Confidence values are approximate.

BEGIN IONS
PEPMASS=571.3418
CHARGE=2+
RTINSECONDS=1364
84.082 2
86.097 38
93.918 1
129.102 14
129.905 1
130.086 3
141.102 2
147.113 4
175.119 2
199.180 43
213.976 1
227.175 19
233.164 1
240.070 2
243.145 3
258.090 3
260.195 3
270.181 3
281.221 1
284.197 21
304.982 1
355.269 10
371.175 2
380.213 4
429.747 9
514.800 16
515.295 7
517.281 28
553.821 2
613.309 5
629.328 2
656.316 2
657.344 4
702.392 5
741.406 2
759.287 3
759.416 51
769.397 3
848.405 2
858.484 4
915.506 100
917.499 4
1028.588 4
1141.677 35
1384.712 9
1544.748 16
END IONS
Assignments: y1 at 147.113, y2 at 260.195, y4 at 517.281, y6 at 702.392, y7 at 759.416, y7++ at 380.213, y8 at 858.484, y8++ at 429.747, y9 at 915.506, y10 at 1028.588, y10++ at 514.800, b2 at 227.175, b3 at 284.197, y1-H2O at 129.102, y1-NH3 at 130.086, a2 at 199.180, precursor at 1141.677, internal-GGK at 243.145, internal-PC[Carbamidomethyl] at 258.090, internal-LGV at 270.181, internal-PC[Carbamidomethyl]I at 371.175, immonium K-NH3 at 84.082, immonium L/I at 86.097
Match: LLGVGGKPC[Carbamidomethyl]IK
Match confidence: confident, 99%
Modified residues: carbamidomethylation on C9
Chemical formula: C51H92N14O13S
Calculated monoisotopic mass: 1140.6689 Da
Precursor mass error: +0.1 ppm
Intensity explained: 83%
Bond coverage: 8 of 10

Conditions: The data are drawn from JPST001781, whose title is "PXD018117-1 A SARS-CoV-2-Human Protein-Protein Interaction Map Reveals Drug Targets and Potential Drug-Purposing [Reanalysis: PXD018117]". Tagged SARS-CoV-2 proteins expressed in human cells, affinity purified with interacting host proteins, digested and analysed by LC-MS/MS on a Q Exactive Plus; results processed with MaxQuant. Peptides were produced with trypsin as the protease. MS instrument: Q Exactive Plus.